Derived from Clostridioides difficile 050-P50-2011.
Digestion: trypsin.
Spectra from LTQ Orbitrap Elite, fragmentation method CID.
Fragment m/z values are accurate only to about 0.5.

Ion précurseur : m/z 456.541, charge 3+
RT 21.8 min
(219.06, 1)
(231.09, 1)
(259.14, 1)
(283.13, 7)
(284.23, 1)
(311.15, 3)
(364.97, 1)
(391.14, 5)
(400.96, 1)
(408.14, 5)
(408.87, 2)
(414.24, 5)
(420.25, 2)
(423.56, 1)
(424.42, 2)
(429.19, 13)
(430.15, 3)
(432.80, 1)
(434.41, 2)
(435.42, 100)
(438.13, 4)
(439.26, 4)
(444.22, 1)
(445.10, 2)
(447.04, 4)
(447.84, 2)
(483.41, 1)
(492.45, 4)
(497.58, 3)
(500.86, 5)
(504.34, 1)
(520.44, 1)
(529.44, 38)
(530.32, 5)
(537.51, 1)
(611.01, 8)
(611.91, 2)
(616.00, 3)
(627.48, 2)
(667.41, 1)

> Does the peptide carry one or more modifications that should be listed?
The answer is yes: oxidation on M1 and oxidation on M11.

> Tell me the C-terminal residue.
K (lysine).

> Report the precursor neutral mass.
The m/z less the proton mass (1.00728), all multiplied by 3, is 1366.601 Da.

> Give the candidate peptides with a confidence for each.
M(ox)YGGQSSHIPM(ox)K
Certainty: very strong, 99%
Other candidates: none

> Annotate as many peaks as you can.
ion	m/z
y3	391.14
y9++	500.86
y10++	529.44
y11++	611.01
b2	311.15
a2	283.13

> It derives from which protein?
Protein translocase subunit SecY (prlA, A0AAX3H4F5), residues 245 to 256.

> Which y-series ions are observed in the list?
y3, y9, y10 and y11.

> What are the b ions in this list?
b2.

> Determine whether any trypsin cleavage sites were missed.
None present.